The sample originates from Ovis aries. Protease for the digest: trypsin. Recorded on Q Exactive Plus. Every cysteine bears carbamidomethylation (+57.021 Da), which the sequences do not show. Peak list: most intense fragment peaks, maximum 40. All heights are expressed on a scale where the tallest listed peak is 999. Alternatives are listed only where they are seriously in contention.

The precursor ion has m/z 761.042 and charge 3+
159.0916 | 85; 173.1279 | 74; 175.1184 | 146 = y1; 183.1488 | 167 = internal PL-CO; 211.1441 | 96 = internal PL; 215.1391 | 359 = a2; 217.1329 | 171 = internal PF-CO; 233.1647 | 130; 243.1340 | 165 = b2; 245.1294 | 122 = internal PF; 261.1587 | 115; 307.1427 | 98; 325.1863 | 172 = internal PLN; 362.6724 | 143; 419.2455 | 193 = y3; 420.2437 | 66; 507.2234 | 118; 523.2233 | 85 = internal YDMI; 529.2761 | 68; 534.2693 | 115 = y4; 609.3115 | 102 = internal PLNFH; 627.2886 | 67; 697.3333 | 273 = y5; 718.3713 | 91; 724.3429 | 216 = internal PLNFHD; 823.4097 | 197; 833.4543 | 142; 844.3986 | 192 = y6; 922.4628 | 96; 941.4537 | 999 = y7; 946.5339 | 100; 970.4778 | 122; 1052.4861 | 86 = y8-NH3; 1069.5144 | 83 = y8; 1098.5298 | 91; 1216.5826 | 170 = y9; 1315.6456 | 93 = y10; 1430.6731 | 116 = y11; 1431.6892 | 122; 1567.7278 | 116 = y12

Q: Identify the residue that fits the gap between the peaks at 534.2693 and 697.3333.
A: It works out to 163.0640, which fits tyrosine (Y) (residue mass 163.0633).

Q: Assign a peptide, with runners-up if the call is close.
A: {"LEPLNFHDVFQPFYDMIR": 0.99}